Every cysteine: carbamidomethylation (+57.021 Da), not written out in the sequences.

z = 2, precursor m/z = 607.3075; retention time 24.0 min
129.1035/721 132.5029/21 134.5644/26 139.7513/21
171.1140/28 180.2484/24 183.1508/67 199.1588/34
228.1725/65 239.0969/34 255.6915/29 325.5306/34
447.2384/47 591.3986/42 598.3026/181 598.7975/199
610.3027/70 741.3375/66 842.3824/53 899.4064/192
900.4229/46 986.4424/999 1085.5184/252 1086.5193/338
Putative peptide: KVSGTMYNTGR
Reliability: 99%
Calculated monoisotopic mass: 1212.5921 Da; Protein match: Carbonic anhydrase-related protein 10 (CA10, Q9NS85); Location: 93-103; Taxon: Homo sapiens; Measured neutral mass: 1212.600 Da; Order not shown by the fragments: N8-R11
What each peak is: y(9) (986.44) | y(10) 13C (1086.52) | y(10) (1085.52) | precursor-NH3^2+ (598.80) | y(8) (899.41) | precursor-H2O^2+ (598.30) | y(5) (610.30) | y(6) (741.34) | b(2) (228.17) | y(7) (842.38) | y(4) (447.24)

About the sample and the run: Sample origin: Homo sapiens. The proteins underwent trypsin digestion. Tandem mass spectra were obtained by HCD.